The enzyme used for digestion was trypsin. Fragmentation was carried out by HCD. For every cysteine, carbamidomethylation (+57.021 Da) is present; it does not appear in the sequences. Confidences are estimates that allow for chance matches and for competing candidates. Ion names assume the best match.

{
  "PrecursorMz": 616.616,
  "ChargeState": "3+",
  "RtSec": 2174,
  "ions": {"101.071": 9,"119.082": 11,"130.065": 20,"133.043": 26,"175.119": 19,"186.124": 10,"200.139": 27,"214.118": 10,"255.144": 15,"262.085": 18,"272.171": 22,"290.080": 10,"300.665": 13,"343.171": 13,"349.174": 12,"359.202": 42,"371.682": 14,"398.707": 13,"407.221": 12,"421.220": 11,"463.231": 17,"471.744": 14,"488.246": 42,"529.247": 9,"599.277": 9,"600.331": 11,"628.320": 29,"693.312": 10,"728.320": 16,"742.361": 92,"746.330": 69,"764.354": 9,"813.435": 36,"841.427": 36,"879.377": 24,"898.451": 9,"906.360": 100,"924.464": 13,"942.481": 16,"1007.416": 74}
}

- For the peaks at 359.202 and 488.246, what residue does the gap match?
  A gap of 129.044 fits glutamate (E), residue mass 129.043.

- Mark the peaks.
    906.360 y7
  742.361 b6
  1007.416 y8
  746.330 y6
  359.202 y3
  488.246 y4
  841.427 b7
  813.435 a7
  628.320 b5
  133.043 Imm-C(cam)
  272.171 y2
  175.119 y1
  262.085 int. TC
  463.231 b8-17^2+
  942.481 b8
  728.320 y6-18
  255.144 y2-17
  471.744 b8^2+
  371.682 b6^2+
  924.464 b8-18
  343.171 b3
  421.220 b7^2+
  186.124 int. VN-28
  214.118 int. VN
  290.080 int. CE
  599.277 y5-18
  529.247 b4

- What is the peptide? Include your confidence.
  ADRWVNVTCEEESPR, secure, 99%

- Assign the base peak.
  At m/z 906.360 the ion is y7, which denotes the last 7 residues (CEEESPR), charge 1+.

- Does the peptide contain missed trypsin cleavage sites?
  Total missed: 1 (after R3).